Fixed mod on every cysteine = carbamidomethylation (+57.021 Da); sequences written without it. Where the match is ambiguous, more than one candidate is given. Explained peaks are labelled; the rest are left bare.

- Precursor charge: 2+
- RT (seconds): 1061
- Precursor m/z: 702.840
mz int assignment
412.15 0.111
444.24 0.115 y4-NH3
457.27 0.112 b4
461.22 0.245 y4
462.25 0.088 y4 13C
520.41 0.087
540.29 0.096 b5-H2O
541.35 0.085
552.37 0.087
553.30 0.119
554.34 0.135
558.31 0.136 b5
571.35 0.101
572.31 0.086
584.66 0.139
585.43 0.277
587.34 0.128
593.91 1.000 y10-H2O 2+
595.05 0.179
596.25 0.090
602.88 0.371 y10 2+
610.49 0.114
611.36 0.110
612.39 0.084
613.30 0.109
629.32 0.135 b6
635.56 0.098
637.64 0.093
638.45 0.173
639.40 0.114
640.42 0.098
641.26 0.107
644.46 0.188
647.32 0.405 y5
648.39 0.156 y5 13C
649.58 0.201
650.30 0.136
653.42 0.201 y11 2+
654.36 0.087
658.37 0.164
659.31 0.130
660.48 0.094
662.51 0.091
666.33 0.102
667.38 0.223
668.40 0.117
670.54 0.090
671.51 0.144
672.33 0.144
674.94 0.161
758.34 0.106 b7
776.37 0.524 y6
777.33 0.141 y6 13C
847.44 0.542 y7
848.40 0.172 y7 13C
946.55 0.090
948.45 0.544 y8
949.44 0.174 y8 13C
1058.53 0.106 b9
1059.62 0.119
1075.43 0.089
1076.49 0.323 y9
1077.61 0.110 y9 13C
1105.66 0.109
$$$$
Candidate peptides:
- VTQQTAEWNAEK, 99%
Elemental formula: C60H93N17O22 | Theoretical neutral mass: 1403.6681 Da | Bond coverage: 9 of 11 | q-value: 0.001 | Termini: one end was not made by the enzyme

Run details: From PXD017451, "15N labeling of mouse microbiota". Experimental condition: organism: Mus musculus gut microbiota; material: stool; treatment: 15N-labelled diet; mixture: labelled sample plus unlabelled day 0 reference. Digest: trypsin. How were the spectra acquired? On LTQ Orbitrap Elite, using CID. Expect fragment mass errors of up to 0.5 m/z.